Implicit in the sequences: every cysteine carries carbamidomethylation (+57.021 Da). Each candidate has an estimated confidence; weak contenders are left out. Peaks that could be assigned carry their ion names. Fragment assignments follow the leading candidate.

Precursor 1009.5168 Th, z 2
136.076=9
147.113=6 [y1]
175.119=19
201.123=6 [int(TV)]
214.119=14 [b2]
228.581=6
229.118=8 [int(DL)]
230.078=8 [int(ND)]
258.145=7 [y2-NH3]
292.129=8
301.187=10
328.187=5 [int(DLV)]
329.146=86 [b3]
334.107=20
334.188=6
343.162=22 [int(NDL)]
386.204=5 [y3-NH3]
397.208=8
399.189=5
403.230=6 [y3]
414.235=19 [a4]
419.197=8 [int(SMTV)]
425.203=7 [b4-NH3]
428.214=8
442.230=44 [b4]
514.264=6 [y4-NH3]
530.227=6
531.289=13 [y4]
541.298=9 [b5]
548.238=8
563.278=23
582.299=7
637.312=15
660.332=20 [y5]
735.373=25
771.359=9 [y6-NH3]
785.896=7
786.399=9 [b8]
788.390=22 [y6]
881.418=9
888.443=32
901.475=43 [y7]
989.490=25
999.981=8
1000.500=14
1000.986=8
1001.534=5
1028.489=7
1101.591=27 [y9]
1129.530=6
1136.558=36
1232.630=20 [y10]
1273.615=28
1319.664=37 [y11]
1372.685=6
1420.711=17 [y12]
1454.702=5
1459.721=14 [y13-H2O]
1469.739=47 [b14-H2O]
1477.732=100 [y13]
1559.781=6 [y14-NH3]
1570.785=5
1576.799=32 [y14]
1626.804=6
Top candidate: VNDLVGTSMTVLQEQQQK
Posterior probability: 99%
Molecular formula: C84H144N24O31S
Theoretical neutral mass: 2017.0150 Da
Error: +2.0 ppm
Species: Homo sapiens
Observed mass: 2017.019 Da
Residues whose order the peaks leave open: V1-N2, T10-V11

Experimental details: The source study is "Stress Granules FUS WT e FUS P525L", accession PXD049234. The sample originates from Homo sapiens. The sample: material: stress granule immunoprecipitate; genotype: FUS P525L; treatment: anti-GFP pull-down (GFP-G3BP1); stress: sodium arsenite 0.5 mM. For digestion, trypsin was used. The peptide ions were fragmented by HCD; the mass spectrometer was Orbitrap Exploris 480.